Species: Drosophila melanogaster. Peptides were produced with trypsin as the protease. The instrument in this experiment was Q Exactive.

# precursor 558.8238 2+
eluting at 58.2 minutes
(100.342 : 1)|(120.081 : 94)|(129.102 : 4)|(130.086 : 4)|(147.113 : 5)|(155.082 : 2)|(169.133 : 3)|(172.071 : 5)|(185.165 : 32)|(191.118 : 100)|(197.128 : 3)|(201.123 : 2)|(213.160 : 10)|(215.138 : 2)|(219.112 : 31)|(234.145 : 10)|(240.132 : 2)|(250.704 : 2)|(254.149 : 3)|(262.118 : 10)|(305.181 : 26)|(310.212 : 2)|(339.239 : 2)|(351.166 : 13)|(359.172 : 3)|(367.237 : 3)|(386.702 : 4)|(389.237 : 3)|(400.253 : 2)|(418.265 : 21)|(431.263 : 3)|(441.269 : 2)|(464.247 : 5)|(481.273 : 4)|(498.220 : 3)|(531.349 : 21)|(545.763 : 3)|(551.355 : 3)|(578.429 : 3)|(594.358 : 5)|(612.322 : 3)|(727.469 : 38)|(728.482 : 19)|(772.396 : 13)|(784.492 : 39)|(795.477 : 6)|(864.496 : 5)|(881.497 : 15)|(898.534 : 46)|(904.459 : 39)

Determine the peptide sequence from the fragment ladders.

Since the precursor at m/z 558.8238 has charge 2+, its neutral mass is 1115.633 Da.

Starting from water plus a proton (19.018), the y series reads from the C-terminus:
y1 147.113: +128.095 = K
y2 234.145: +87.032 = S
y3 305.181: +71.036 = A
y4 418.265: +113.084 = L/I
y5 531.349: +113.084 = L/I
y7 727.469: +196.120 = a mass that would fit P + V
y8 784.492: +57.023 = G
y9 898.534: +114.042 = N
From the last y ion up to MH+: 218.11 = a mass that would fit A + F

What the steps support is <218.11>NG<196.120>LLASK; they leave the rest open. Each L may be isoleucine.

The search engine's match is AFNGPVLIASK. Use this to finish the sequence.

218.11: AF, 218.106 by calculation
196.120: PV, 196.121 by calculation
Calculated mass 1115.634 Da; observed 1115.633 Da.

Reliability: secure, 99%
Fragment ions: 120.081 F immonium | 129.102 y(1)-H2O | 130.086 y(1)-NH3 | 147.113 y(1) | 155.082 internal GP | 169.133 internal PV-CO | 172.071 internal NG | 185.165 internal VL-CO | 191.118 a(2) | 197.128 internal PV | 213.160 internal VL | 219.112 b(2) | 234.145 y(2) | 254.149 internal GPV | 262.118 internal FN | 305.181 y(3) | 310.212 internal PVL | 400.253 y(4)-H2O | 418.265 y(4) | 531.349 y(5) | 727.469 y(7) | 784.492 y(8) | 898.534 y(9)